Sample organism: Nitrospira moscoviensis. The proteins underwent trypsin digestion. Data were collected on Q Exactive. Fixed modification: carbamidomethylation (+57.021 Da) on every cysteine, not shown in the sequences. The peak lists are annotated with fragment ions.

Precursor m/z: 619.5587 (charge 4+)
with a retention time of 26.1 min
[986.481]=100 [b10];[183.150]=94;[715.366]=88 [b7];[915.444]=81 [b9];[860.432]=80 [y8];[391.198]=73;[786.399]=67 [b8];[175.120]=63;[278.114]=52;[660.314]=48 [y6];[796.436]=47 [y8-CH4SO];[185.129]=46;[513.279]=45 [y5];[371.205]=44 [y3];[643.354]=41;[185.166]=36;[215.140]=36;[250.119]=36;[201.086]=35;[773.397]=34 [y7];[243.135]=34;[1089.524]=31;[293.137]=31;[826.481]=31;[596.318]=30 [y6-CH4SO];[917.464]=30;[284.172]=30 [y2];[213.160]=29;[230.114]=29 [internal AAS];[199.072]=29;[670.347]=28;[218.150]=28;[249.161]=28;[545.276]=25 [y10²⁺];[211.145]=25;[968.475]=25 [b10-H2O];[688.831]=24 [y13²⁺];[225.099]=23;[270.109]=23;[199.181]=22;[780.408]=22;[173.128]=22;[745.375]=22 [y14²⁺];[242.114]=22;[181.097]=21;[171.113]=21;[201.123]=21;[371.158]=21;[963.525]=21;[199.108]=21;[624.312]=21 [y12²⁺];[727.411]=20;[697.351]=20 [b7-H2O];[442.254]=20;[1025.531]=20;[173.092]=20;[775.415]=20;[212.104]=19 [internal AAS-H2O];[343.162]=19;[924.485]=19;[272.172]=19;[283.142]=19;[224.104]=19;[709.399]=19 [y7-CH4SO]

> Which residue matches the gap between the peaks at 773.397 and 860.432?
Spacing 87.035 -> serine (S), residue mass 87.032.

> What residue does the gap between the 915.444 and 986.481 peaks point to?
For a gap of 71.037, the match is alanine (A), with residue mass 71.037.

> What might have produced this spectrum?
- KALEGTDAEAIESATQSLM[Oxidation]AASHK, confident

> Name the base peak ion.
The ion b10 gives the peak at m/z 986.481; it corresponds to the first 10 residues (KALEGTDAEA), charge 1+.

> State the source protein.
Chaperone protein DnaK (dnaK, A0A0K2GDF1), residues 569 to 592.

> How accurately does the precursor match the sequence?
The m/z calculates to 619.5562, so the error is +4.0 ppm.

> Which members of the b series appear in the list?
b7, b8, b9 and b10.